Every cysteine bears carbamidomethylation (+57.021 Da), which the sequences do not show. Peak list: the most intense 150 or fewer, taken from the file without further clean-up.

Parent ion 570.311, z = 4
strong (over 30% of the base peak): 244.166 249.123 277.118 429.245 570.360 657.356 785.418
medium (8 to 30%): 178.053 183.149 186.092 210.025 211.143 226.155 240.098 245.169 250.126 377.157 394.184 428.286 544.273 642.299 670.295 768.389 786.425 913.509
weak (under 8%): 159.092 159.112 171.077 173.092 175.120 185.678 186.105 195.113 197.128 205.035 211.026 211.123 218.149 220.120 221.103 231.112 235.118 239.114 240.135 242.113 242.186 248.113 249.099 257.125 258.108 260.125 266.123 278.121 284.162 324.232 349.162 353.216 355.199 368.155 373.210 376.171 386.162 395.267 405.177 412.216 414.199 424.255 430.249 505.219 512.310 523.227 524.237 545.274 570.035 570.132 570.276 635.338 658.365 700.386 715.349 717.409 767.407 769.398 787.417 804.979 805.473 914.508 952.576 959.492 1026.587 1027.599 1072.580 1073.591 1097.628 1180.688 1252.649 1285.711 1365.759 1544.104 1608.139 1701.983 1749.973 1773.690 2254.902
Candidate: FEQQHPLLSTALKQLDGQPK, probability 0.99
Theoretical neutral mass: 2277.2117 Da; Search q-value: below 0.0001; Protein match: Uncharacterized protein (LtaPh_2005600, A0A640KEI6); Protein's organism: Leishmania tarentolae; Measured neutral mass: 2277.215 Da; Order taken from the database: F1-E2, Q4-H5, P6-L8, S9-T10, G17-Q18, P19-K20
Peak identities:
  244.166 y2
  249.123 a2
  429.245 y4
  785.418 y7
  277.118 b2
  657.356 y6
  183.149 int PL-CO
  211.143 int PL
  544.273 y5
  913.509 y8
  240.098 int EQ-H2O
  226.155 y2-H2O
  768.389 y7-NH3
  786.425 y7 isotope
  670.295 b5
  250.126 a2 isotope
  245.169 y2 isotope
  394.184 int QQH
  642.299 a5
  257.125 int QQ
  1026.587 y9
  658.365 y6 isotope
  242.186 int LK
  914.508 y8 isotope
  258.108 int EQ
  523.227 int EQQH
  235.118 int HP
  430.249 y4 isotope
  1285.711 y12
  260.125 int STA
  355.199 y3-NH3
  242.113 int STA-H2O
  769.398 y7-NH3 isotope
  278.121 b2 isotope
  767.407 y7-H2O
  414.199 int QLDG
  545.274 y5 isotope
  1027.599 y9 isotope
  266.123 int QH
  1097.628 y10
  512.310 int PLLST
  405.177 b3
  373.210 int LSTA
  412.216 y4-NH3
  173.092 int TA

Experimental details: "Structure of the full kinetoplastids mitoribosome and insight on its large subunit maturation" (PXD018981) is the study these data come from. Species listed for the study: Leishmania tarentolae and Trypanosoma cruzi cruzi. Proteins were proteolysed with trypsin. MS instrument: Q Exactive | fragmentation: HCD.